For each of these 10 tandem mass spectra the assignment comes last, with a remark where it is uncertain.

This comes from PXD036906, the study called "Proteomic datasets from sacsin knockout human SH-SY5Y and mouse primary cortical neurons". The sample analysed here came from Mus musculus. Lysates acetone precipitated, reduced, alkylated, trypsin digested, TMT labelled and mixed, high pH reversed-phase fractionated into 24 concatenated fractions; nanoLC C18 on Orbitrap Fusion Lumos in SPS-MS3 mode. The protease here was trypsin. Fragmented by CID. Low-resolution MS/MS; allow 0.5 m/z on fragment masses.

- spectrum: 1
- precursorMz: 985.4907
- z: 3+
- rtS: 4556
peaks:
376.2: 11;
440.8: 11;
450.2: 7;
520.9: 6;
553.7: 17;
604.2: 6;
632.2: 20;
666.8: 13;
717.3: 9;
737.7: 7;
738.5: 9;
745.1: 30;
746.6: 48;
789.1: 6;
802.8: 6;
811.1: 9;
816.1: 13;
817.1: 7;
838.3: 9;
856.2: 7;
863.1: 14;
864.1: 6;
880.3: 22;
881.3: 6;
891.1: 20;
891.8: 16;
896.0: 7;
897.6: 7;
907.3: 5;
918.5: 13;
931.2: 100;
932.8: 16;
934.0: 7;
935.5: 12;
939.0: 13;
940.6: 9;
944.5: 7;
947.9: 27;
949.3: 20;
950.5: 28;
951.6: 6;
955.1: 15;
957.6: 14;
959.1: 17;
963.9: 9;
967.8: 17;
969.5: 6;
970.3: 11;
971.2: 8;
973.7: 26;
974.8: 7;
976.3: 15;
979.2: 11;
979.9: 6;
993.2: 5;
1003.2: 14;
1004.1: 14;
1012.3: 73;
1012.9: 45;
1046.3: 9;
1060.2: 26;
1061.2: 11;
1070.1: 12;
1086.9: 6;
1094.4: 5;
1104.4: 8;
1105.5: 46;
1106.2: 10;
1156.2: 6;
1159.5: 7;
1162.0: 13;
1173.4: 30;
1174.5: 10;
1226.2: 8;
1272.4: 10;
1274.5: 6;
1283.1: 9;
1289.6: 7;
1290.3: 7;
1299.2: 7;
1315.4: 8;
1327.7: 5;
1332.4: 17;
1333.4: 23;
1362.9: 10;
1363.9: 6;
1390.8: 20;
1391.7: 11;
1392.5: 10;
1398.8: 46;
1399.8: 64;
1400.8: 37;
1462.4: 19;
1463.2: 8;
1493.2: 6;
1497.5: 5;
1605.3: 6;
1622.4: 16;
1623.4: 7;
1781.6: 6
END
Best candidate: [TMT6plex]-C[Carbamidomethyl]NQIADELC[Carbamidomethyl]EC[Carbamidomethyl]PELLGSGFRK[TMT6plex]
Conf.: secure, 99%
Alternatives: none found
Monoisotopic mass: 2953.4502 Da
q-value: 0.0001
Protein: Glutamate--cysteine ligase catalytic subunit (Gclc, P97494)
Protein positions: 605-625
Order taken from the database: N2-Q3, P12-E13, G16-R20
Peaks accounted for:
- 376.2: y1
- 440.8: y6++
- 553.7: y8++
- 604.2: a3
- 632.2: b3
- 666.8: y10++
- 737.7: y11-H2O++
- 745.1: b4
- 746.6: y11++
- 880.3: y6
- 881.3: y6 M+1
- 891.1: y13++
- 931.2: b6
- 947.9: y14++
- 1012.3: y15++
- 1060.2: b7
- 1061.2: b7 M+1
- 1070.1: y16++
- 1105.5: y17++
- 1162.0: y18++
- 1173.4: b8
- 1174.5: b8 M+1
- 1283.1: y20++
- 1315.4: b9-H2O
- 1333.4: b9
- 1462.4: b10
- 1622.4: b11
- 1623.4: b11 M+1
- 1781.6: y13

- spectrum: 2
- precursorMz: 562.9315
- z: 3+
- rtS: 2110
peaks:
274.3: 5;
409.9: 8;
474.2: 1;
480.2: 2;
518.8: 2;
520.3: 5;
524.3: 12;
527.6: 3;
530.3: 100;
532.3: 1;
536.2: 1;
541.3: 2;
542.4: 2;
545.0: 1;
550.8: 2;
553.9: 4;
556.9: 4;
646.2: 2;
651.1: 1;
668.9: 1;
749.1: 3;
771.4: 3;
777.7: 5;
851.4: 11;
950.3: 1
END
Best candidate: [TMT6plex]-DAAQSS[Phospho]PAFGDRR
Conf.: uncertain, 45%
Alternatives: [TMT6plex]-DAAQS[Phospho]SPAFGDRR, outside chance, 15%
Too few site-determining ions to place the modification firmly.
Peaks accounted for (best match):
- 409.9: y7++
- 527.6: y9-H2O++
- 530.3: parent-H3PO4+++
- 556.9: parent-H2O+++
- 771.4: b6-H3PO4
- 851.4: b6-H2O

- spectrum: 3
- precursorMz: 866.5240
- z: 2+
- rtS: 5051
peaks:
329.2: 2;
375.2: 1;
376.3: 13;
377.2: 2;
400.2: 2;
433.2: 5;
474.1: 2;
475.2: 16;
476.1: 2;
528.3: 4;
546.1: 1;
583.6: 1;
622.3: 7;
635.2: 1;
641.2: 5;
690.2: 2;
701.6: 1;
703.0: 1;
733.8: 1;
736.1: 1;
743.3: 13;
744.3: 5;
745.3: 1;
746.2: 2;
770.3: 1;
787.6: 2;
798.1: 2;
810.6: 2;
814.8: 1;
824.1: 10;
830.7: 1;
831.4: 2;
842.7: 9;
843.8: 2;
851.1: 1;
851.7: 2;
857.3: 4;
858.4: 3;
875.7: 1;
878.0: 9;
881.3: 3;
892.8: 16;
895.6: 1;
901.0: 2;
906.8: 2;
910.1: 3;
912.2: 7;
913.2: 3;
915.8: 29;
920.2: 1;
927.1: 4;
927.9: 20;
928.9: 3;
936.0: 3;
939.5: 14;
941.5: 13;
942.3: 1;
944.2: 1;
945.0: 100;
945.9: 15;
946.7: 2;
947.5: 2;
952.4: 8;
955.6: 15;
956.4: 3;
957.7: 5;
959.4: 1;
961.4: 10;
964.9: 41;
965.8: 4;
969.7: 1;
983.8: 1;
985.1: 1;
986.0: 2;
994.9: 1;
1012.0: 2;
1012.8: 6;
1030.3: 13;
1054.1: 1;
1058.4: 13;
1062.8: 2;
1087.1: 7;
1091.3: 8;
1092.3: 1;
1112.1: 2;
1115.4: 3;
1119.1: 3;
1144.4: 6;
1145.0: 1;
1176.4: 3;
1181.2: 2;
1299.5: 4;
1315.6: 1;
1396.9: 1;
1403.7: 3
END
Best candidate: [TMT6plex]-VAQLPLFVSDGK[TMT6plex]
Conf.: probable, 90%
Alternatives: none found
Monoisotopic mass: 1731.0337 Da
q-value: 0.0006
Protein: Neuronal pentraxin-2 (Nptx2, O70340)
Protein positions: 295-306
Order taken from the database: P5-L6, F7-D10
Peaks accounted for:
- 329.2: b1
- 376.3: y1
- 377.2: y1 M+1
- 400.2: b2
- 433.2: y2
- 528.3: b3
- 641.2: b4
- 851.7: b6
- 1403.7: y11

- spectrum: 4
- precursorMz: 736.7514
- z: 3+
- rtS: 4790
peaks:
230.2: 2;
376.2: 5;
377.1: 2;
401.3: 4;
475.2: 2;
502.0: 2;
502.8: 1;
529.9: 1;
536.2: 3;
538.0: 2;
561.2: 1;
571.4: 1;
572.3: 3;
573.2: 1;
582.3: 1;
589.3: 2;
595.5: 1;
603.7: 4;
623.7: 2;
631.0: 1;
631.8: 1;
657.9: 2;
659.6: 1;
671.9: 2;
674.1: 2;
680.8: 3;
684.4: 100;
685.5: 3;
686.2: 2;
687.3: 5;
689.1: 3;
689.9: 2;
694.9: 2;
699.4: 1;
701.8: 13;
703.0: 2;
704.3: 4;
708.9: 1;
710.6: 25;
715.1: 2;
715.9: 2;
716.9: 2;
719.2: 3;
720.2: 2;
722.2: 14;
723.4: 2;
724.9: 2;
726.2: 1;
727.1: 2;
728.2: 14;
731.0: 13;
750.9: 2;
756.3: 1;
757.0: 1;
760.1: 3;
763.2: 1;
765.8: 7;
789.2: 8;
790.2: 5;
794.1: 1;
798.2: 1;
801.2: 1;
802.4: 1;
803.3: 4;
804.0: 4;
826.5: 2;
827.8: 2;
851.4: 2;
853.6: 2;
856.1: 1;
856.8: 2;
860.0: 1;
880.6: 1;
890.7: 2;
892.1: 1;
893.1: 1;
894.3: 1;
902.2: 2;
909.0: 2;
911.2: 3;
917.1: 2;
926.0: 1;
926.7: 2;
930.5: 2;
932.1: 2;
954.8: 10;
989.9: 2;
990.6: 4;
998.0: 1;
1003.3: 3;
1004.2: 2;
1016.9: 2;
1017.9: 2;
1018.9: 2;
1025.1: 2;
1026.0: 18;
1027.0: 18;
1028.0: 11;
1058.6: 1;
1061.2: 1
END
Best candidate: [TMT6plex]-ASNTADTLFQEVLGRK[TMT6plex]
Conf.: secure, 99%
Alternatives: none found
Monoisotopic mass: 2207.2316 Da
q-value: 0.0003
Protein: Exocyst complex component 2 (Exoc2, Q9D4H1)
Protein positions: 249-264
Order taken from the database: N3-T4, A5-D6, T7-L8, F9-E11, V12-R15
Peaks accounted for:
- 376.2: y1
- 377.1: y1 M+1
- 401.3: y5++
- 572.3: y3-NH3
- 573.2: y3-NH3 M+1
- 684.4: y4-H2O
- 685.5: y4-H2O M+1
- 701.8: y10-NH3++ or y10-H2O++
- 704.3: b11++
- 710.6: y10++
- 731.0: parent-H2O+++
- 789.2: b6
- 790.2: b6 M+1
- 803.3: y12++
- 911.2: y14++
- 917.1: b15++
- 954.8: y15++
- 1003.3: b8
- 1004.2: b8 M+1

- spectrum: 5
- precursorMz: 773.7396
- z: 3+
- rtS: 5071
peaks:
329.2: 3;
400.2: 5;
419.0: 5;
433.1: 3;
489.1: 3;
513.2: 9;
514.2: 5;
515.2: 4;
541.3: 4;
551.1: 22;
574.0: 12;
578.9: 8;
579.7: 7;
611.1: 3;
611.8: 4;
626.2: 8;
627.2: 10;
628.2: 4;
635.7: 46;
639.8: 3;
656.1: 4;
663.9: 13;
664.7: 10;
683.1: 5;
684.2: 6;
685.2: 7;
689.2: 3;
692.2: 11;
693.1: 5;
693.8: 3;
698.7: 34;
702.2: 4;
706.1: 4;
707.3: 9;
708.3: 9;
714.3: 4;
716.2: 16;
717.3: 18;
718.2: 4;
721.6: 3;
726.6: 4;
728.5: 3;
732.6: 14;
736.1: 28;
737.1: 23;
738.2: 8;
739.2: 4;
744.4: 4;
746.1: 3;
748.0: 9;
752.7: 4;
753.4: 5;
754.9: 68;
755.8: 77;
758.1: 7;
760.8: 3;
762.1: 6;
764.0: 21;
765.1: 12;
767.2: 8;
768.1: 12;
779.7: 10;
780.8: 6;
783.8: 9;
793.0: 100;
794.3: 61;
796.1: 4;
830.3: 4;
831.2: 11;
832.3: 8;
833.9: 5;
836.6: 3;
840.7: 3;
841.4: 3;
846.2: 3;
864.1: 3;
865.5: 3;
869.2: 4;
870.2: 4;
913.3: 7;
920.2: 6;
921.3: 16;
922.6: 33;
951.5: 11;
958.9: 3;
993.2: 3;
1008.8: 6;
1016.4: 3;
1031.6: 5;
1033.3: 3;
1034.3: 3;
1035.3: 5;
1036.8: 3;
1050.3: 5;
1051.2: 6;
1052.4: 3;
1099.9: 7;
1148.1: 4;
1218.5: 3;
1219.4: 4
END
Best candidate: [TMT6plex]-LVAQLDTEGIGSLGPGYEDR
Conf.: probable, 90%
Alternatives: none found
Monoisotopic mass: 2318.1957 Da
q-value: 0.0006
Protein: Immunoglobulin superfamily member 8 (Igsf8, Q8R366)
Protein positions: 356-375
Order taken from the database: L1-A3, Q4-G9, P15-Y17, E18-R20
Peaks accounted for:
- 419.0: y3
- 513.2: b3
- 578.9: b9++
- 635.7: b10++
- 663.9: b11++
- 707.3: b12++
- 736.1: y6
- 754.9: b13-H2O++
- 764.0: b13++
- 993.2: y9
- 1050.3: y10

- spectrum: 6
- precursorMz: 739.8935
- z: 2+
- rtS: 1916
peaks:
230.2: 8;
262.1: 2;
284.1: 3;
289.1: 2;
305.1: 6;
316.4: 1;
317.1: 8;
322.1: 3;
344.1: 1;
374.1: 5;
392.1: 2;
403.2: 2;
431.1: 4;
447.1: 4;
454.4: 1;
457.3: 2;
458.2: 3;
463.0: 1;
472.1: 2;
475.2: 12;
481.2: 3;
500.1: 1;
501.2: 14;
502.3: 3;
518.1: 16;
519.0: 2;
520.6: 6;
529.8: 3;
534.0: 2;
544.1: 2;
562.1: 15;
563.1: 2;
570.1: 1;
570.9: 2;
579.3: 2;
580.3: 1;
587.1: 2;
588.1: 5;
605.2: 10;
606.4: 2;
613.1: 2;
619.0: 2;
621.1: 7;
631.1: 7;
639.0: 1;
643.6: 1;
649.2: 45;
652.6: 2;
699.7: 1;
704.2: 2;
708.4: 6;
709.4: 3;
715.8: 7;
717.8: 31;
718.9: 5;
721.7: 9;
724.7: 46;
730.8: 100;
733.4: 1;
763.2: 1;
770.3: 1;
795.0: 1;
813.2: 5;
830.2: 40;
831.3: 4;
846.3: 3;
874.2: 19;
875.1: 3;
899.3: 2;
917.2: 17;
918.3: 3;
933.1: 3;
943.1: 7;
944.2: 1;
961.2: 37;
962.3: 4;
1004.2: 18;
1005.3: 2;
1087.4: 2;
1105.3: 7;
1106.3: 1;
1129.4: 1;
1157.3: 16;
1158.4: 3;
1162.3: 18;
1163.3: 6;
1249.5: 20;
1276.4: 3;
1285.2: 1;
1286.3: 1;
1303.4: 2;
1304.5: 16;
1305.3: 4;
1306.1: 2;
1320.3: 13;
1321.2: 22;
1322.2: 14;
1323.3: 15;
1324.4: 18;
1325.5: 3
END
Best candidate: [TMT6plex]-SGTSSPQSPVFR
Conf.: secure, 99%
Alternatives: none found
Monoisotopic mass: 1477.7728 Da
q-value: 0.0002
Protein: Actin filament-associated protein 1 (Afap1, Q80YS6)
Protein positions: 662-673
Order taken from the database: P6-Q7, P9-V10
Peaks accounted for:
- 289.1: a1
- 317.1: b1
- 322.1: y2
- 374.1: b2
- 447.1: a3
- 475.2: b3
- 501.2: y4-NH3
- 502.3: y4-NH3 M+1
- 518.1: y4
- 519.0: y4 M+1
- 534.0: a4
- 562.1: b4
- 563.1: b4 M+1
- 588.1: y5-NH3
- 605.2: y5
- 621.1: a5
- 631.1: b5-H2O
- 649.2: b5
- 730.8: parent-H2O++
- 813.2: y7-NH3
- 830.2: y7
- 831.3: y7 M+1
- 846.3: a7
- 874.2: b7
- 875.1: b7 M+1
- 899.3: y8-H2O
- 917.2: y8
- 918.3: y8 M+1
- 943.1: b8-H2O
- 961.2: b8
- 962.3: b8 M+1
- 1004.2: y9
- 1005.3: y9 M+1
- 1105.3: y10
- 1106.3: y10 M+1
- 1157.3: b10
- 1158.4: b10 M+1
- 1162.3: y11
- 1163.3: y11 M+1
- 1304.5: b11
- 1305.3: b11 M+1

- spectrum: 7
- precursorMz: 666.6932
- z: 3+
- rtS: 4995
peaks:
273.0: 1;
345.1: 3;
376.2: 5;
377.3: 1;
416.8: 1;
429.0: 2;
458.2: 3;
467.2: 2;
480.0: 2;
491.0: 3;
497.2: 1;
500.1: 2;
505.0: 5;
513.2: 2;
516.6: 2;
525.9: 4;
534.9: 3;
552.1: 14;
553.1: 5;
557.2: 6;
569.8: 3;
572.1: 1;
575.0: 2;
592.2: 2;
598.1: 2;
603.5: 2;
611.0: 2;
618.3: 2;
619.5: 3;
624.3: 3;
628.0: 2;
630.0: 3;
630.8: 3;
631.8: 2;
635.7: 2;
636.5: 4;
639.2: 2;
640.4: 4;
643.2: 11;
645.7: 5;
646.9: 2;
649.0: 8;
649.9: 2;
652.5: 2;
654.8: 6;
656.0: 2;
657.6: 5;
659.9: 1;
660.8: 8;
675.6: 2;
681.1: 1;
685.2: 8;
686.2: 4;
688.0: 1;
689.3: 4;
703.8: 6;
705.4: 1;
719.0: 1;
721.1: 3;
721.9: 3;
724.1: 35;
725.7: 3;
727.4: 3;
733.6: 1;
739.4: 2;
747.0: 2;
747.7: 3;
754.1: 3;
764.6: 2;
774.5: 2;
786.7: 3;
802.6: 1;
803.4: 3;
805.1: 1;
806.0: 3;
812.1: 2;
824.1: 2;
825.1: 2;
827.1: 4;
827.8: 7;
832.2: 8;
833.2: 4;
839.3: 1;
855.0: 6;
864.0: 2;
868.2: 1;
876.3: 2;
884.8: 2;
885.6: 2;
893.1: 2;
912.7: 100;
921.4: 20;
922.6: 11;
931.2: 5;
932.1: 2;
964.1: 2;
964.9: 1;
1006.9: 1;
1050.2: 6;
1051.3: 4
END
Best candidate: [TMT6plex]-DIVQFVPFRDYVDR
Conf.: secure, 99%
Alternatives: none found
Monoisotopic mass: 1997.0574 Da
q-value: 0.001
Order taken from the database: V6-D10, Y11-D13
Peaks accounted for:
- 345.1: b1
- 458.2: b2
- 552.1: y4
- 553.1: y4 M+1
- 557.2: b3
- 660.8: parent-H2O+++
- 685.2: b4
- 686.2: b4 M+1
- 724.1: b10++
- 832.2: b5
- 833.2: b5 M+1
- 912.7: b13++

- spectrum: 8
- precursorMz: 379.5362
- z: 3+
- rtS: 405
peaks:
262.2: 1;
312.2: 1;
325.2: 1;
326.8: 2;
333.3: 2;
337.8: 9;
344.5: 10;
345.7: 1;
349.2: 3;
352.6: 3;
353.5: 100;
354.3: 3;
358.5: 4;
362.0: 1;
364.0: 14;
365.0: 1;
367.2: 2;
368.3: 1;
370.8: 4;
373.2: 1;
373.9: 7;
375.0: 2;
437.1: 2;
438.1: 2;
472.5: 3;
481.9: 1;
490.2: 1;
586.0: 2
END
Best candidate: [TMT6plex]-HALNC[Carbamidomethyl]HR
Conf.: probable, 90%
Alternatives: none found
Monoisotopic mass: 1135.5872 Da
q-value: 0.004
Order taken from the database: H1-R7
Peaks accounted for: no assignments

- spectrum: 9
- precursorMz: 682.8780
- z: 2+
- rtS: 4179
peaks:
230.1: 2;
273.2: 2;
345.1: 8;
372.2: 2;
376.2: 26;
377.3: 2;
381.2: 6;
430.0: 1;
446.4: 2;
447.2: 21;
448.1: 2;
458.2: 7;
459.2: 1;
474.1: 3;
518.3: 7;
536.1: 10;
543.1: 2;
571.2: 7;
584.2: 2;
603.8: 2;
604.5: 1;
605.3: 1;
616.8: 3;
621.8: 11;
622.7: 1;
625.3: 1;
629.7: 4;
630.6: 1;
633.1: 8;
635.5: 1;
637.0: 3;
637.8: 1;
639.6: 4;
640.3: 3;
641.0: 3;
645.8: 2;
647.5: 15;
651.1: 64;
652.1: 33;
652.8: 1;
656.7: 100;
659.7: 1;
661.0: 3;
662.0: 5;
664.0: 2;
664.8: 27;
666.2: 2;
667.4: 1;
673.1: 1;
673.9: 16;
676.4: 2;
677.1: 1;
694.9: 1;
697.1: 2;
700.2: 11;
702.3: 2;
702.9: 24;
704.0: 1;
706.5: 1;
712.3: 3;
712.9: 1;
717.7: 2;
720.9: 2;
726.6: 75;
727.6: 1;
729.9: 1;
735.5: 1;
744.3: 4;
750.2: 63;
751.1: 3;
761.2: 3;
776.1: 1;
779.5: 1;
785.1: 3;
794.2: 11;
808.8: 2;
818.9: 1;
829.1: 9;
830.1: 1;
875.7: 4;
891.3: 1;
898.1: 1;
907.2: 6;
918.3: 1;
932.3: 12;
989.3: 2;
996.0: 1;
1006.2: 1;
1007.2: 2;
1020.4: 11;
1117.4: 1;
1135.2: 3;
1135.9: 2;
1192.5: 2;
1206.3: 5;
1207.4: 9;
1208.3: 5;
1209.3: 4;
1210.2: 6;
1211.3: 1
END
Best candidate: [TMT6plex]-DLLEEC[Carbamidomethyl]K[TMT6plex]
Conf.: probable, 90%
Alternatives: none found
Monoisotopic mass: 1363.7423 Da
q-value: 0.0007
Protein: Ubiquitin carboxyl-terminal hydrolase 7 (Usp7, Q6A4J8)
Protein positions: 921-927
Order taken from the database: none
Peaks accounted for:
- 345.1: b1
- 376.2: y1
- 377.3: y1 M+1
- 458.2: b2
- 459.2: b2 M+1
- 518.3: y2-H2O
- 536.1: y2
- 571.2: b3
- 673.9: parent-H2O++
- 700.2: b4
- 794.2: y4
- 829.1: b5
- 830.1: b5 M+1
- 1020.4: y6

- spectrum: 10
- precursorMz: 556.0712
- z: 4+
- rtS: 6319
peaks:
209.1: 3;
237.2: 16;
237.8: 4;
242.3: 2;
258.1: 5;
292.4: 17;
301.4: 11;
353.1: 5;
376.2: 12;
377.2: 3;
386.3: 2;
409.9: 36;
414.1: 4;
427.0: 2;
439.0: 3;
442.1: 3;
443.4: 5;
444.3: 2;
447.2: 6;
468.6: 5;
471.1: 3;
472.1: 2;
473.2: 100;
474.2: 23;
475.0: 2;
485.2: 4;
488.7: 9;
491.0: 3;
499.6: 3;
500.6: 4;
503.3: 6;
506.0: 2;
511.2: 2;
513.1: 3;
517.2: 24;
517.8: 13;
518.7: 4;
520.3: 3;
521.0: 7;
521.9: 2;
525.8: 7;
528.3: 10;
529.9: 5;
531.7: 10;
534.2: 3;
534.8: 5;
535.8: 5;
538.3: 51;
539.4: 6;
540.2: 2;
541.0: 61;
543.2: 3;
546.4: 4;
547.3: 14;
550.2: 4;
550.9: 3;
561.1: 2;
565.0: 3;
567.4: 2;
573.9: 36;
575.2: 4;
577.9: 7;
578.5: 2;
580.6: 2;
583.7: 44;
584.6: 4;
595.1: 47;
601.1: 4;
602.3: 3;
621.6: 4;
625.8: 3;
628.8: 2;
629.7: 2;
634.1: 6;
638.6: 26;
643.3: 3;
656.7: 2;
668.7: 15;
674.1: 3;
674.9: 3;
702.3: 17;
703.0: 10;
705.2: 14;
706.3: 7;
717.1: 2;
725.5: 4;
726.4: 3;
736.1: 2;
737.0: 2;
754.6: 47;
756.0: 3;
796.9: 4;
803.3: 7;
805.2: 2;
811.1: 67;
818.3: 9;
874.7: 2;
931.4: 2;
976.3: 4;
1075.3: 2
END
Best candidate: [TMT6plex]-YGALALQEIFDGIQPK[TMT6plex]
Conf.: secure, 99%
Alternatives: none found
Monoisotopic mass: 2220.2560 Da
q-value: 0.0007
Protein: Exportin-2 (Cse1l, Q9ERK4)
Protein positions: 801-816
Order taken from the database: Y1-A5, D11-G12
Peaks accounted for:
- 237.2: y2++
- 301.4: y3++
- 376.2: y1
- 377.2: y1 M+1
- 409.9: b6++
- 473.2: y2
- 474.2: y2 M+1
- 517.2: y7++
- 538.3: b8++
- 573.9: y8++
- 595.1: b9++
- 638.6: y9++
- 668.7: b10++
- 702.3: y10++
- 705.2: b5
- 706.3: b5 M+1
- 754.6: b12++
- 811.1: b13++
- 818.3: b6